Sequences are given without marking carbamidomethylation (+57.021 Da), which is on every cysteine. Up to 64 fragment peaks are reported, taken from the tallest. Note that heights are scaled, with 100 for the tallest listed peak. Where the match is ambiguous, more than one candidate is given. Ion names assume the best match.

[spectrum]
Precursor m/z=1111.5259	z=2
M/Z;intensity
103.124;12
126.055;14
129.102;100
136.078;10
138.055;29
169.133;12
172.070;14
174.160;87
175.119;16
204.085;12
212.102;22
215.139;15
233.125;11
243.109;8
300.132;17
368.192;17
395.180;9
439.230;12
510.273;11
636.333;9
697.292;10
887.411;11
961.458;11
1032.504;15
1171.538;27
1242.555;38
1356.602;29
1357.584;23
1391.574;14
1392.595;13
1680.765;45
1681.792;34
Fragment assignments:
- y1, 175.119
- y10, 1171.538
- y11, 1242.555
- y12, 1356.602
- y15, 1680.765
- b2, 172.070
- b3, 243.109
- b4, 300.132
- int(PNIN), 439.230
Shortlist:
1) NGAGLEPNINAGGCNFNSFLR [0.90]
Elemental formula: C94H144N30O31S; Calculated mass: 2221.0334 Da; Precursor error: +1.7 ppm; Matched intensity: 29%; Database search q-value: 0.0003; Order not shown by the fragments: N1-G2, L5-E6, P7-I9, G12-L20

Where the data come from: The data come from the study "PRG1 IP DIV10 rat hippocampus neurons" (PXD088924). The sample material stems from Rattus norvegicus. Sample details: material: primary hippocampal neurons, immunoprecipitate; time: 10 days in vitro. Digestion: trypsin. Instrument = Q Exactive HF-X. Where isotope peaks gave a fragment's charge, it was converted to its singly charged m/z.